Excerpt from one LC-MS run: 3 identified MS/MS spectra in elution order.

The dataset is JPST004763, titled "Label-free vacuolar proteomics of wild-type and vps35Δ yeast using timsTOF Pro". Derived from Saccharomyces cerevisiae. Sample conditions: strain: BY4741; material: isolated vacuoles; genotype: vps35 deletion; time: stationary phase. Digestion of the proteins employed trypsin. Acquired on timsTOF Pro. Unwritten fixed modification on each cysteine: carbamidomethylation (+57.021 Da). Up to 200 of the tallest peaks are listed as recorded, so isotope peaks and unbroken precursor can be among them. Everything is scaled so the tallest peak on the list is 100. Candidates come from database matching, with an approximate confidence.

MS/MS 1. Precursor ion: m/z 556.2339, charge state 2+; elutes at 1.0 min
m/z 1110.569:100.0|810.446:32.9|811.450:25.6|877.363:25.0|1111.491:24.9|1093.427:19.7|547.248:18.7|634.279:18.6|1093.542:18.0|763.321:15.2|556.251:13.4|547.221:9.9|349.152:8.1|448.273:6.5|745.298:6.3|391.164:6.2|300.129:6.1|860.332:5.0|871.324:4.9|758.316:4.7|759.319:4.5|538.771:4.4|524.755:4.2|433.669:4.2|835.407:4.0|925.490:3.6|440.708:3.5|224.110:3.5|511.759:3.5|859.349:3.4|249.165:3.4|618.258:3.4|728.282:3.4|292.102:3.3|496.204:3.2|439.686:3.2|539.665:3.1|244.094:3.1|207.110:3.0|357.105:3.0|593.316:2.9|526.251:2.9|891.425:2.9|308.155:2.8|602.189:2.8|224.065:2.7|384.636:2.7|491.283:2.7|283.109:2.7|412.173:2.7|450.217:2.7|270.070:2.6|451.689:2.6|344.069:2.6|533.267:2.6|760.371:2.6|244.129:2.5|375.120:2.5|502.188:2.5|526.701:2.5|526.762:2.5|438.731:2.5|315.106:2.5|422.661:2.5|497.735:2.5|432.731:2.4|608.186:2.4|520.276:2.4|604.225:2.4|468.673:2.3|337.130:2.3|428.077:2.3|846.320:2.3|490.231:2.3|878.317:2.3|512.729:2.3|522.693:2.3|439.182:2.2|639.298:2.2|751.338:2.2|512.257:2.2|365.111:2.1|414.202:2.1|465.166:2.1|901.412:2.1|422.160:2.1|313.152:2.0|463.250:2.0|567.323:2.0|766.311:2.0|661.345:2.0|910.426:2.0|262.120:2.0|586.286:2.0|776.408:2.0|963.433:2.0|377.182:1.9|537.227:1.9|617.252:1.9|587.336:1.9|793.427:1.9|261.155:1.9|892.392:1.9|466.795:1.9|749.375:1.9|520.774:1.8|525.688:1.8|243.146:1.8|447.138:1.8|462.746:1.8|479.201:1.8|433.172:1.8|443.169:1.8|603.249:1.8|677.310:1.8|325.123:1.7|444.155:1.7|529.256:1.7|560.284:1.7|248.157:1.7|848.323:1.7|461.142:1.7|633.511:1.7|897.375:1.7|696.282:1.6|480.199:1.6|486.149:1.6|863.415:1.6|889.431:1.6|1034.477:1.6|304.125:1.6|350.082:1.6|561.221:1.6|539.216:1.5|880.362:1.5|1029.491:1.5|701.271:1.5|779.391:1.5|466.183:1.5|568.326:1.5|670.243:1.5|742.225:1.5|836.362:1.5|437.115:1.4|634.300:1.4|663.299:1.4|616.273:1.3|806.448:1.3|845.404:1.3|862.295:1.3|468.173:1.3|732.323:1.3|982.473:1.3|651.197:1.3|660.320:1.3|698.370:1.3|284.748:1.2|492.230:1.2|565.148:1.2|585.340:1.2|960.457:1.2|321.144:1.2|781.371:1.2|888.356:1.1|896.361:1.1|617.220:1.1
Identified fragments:
207.110 a2
243.146 y2-H2O
244.129 y2-NH3
261.155 y2
349.152 b3
391.164 int. FNE
439.182 y8^2+
490.231 y4
512.729 y9^2+
547.221 precursor-H2O^2+
547.248 y5
604.225 b6-H2O
616.273 y6-H2O
617.252 y6-NH3
634.279 y6
745.298 y7-H2O
763.321 y7
859.349 y8-H2O
860.332 y8-NH3
877.363 y8
Hits:
- SFNESGNDNK | 99%
Mods: none | Protein: UDP-galactose transporter homolog 1 (HUT1, Q12520) | Residues: 163-172 | Residues the ladder does not order: N7-D8, N9-K10

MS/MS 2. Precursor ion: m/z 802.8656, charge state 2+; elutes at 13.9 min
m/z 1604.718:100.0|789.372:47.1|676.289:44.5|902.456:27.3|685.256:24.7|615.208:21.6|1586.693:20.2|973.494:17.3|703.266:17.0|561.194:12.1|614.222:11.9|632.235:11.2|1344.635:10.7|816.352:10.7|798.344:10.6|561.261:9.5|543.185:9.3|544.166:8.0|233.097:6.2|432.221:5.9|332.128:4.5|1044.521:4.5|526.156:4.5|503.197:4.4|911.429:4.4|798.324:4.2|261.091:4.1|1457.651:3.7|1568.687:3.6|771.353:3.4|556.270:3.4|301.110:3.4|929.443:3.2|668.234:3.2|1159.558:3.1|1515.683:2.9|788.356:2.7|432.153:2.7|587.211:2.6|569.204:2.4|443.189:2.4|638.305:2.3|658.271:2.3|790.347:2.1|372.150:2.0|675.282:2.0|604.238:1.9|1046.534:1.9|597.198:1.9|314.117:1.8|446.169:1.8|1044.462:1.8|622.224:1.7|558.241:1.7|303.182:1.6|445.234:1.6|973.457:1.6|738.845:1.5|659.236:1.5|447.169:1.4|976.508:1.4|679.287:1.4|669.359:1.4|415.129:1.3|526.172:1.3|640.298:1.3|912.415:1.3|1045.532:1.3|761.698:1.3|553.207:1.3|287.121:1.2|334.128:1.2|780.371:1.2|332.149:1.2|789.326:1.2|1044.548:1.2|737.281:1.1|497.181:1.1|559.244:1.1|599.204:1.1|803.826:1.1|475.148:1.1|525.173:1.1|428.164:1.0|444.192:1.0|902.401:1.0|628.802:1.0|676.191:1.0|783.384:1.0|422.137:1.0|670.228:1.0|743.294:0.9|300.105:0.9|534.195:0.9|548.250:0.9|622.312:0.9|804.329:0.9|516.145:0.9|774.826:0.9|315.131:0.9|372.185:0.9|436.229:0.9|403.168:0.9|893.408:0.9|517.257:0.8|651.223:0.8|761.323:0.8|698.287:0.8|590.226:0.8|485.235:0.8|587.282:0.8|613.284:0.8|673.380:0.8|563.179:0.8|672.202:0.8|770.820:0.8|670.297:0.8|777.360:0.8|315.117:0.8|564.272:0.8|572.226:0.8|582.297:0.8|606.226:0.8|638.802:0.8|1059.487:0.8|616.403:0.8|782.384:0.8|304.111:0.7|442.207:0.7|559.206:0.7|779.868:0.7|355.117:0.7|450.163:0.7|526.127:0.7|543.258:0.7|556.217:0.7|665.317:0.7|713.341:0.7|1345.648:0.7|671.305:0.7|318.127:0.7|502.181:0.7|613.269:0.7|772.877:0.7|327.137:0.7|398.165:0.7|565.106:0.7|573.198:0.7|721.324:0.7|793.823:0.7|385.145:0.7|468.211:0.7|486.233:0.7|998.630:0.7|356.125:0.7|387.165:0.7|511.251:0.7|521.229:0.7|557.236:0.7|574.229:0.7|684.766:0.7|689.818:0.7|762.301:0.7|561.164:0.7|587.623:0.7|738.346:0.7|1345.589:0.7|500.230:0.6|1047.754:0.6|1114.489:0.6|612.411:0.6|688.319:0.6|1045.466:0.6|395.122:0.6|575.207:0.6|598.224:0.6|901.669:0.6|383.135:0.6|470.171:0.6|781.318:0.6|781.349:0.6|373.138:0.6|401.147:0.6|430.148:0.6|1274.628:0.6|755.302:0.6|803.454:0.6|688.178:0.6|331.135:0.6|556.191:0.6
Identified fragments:
543.258 y5-H2O
561.261 y5
598.224 b5-H2O
676.289 y6
685.256 b6-H2O
703.266 b6
738.346 y13^2+
788.356 a7
789.372 y7
798.344 b7-H2O
816.352 b7
902.456 y8
911.429 b8-H2O
929.443 b8
1044.462 b9
1045.466 b9 M+1
1457.651 y13-H2O
1604.718 precursor
Hits:
- EGEYHSLLDANNSR | 90%
Mods: none | Protein: Ethionine resistance-conferring protein 1 (ERC1, P38767) | Residues: 67-80 | Residues the ladder does not order: G2-S6, A10-R14

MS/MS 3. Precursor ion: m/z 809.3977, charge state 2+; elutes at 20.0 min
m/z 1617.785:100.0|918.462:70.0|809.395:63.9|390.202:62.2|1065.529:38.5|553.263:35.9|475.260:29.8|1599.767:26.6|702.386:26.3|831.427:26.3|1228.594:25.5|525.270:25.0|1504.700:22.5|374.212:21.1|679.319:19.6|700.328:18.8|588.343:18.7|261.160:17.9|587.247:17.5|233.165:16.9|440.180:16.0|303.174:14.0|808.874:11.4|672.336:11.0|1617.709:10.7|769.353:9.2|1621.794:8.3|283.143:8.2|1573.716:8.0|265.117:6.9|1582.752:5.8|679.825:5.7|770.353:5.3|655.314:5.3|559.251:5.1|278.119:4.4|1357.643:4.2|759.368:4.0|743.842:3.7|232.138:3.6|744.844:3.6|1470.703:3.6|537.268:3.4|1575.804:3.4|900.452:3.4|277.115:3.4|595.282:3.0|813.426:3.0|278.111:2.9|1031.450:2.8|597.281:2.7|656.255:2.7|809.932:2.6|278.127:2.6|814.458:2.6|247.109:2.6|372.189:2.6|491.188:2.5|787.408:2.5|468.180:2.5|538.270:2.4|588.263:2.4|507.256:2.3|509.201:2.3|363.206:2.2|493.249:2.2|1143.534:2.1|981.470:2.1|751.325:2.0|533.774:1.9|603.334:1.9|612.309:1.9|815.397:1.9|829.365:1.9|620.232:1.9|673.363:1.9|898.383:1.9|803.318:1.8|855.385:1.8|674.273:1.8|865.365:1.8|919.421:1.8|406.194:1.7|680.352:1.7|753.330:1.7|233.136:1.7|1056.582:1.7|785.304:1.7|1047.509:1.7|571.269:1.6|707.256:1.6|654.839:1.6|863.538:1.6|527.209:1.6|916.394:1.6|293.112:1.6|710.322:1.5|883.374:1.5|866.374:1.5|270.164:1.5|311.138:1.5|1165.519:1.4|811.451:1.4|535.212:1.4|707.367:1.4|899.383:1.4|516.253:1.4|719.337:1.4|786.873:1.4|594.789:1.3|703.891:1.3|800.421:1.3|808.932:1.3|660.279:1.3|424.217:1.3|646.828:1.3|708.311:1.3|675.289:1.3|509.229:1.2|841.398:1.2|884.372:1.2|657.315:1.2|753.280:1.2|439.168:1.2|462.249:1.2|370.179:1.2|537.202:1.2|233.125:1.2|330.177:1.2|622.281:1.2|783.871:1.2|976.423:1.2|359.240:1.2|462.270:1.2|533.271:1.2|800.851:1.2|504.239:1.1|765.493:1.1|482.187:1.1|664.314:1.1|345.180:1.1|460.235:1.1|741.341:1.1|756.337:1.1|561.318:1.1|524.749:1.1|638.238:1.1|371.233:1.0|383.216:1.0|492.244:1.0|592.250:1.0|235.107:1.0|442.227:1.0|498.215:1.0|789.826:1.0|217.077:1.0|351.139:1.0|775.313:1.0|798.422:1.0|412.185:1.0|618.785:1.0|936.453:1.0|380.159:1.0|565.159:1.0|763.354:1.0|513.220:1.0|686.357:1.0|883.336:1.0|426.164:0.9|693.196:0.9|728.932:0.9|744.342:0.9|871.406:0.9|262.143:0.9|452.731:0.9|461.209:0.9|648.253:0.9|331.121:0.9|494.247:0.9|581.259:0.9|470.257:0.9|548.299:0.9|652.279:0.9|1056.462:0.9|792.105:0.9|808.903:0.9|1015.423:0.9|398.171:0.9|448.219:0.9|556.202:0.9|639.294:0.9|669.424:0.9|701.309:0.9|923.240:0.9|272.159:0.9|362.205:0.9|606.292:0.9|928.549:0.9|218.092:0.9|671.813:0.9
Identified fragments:
232.138 y2
233.165 a2
235.107 int. FS
261.160 b2
265.117 int. EY-CO
277.115 int. FE
283.143 int. YF-CO
293.112 int. EY
303.174 y3
311.138 int. YF
331.121 int. SEN
362.205 a3
372.189 b3-H2O
374.212 y4
380.159 int. YFS-H2O
390.202 b3
398.171 int. YFS
440.180 int. FEY
475.260 y5
524.749 y10-NH3^2+
525.270 a4
527.209 int. EYFS
533.271 y10^2+
553.263 b4
587.247 int. FEYF
588.343 y6
606.292 y11-NH3^2+
672.336 a5
679.319 y12^2+
679.825 y12^2+ M+1
700.328 b5
702.386 y7
743.842 y13-H2O^2+
744.342 y13-H2O^2+ M+1
769.353 b6-H2O
770.353 b6-H2O M+1
809.395 precursor^2+
813.426 y8-H2O
831.427 y8
898.383 b7-H2O
899.383 b7-H2O M+1
900.452 y9-H2O
916.394 b7
918.462 y9
1047.509 y10-H2O
1065.529 y10
1143.534 b9
1228.594 y11
1357.643 y12
1504.700 y13
1617.785 precursor
Hits:
- IFEYFSENLTAAGR | 99%
Mods: none | Protein: Phospholipid-transporting ATPase DNF2 (DNF2, Q12675) | Residues: 348-361 | Residues the ladder does not order: G13-R14